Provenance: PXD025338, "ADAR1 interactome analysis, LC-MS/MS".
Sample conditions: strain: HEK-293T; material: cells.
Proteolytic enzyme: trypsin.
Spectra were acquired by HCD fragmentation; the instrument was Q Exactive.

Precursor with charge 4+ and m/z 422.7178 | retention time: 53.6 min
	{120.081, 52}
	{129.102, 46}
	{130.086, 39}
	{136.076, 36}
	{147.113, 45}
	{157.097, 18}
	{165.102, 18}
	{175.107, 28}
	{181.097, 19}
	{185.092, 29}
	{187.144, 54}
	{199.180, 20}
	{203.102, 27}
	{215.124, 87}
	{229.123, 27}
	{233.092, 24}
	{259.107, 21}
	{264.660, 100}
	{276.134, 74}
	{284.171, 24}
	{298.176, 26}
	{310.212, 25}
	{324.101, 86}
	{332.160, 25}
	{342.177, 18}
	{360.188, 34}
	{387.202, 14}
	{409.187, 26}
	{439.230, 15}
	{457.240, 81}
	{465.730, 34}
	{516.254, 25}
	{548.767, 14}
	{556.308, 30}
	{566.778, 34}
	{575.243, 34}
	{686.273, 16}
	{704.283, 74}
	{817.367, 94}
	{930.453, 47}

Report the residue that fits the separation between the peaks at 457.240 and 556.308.
Delta = 99.068; match: valine (V) (residue mass 99.068).

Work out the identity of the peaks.
y_1 +K 147.113
y_2 +H 284.171
y_4 +C[+57.0215]M 575.243
y_5 +E 704.283
y_6 +L 817.367
y_6^2+ 409.187
y_7 +L 930.453
y_7^2+ 465.730
y_8^2+ +T 516.254
y_9^2+ +T 566.778
b_4 360.188
b_5 +P 457.240
b_5^2+ 229.123
b_6 +V 556.308
y_1-H2O 129.102
y_1-NH3 130.086
y_5-H2O 686.273
b_4-H2O 342.177
b_5-H2O 439.230
int. SP-CO 157.097
int. TT-CO 175.107
int. SP 185.092
int. TT 203.102
int. PVT 298.176

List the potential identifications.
{"SGKSPVTTLLEC[+57.0215]MHK": 0.99}

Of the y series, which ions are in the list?
y1, y2, y4, y5, y6, y7, y8 and y9.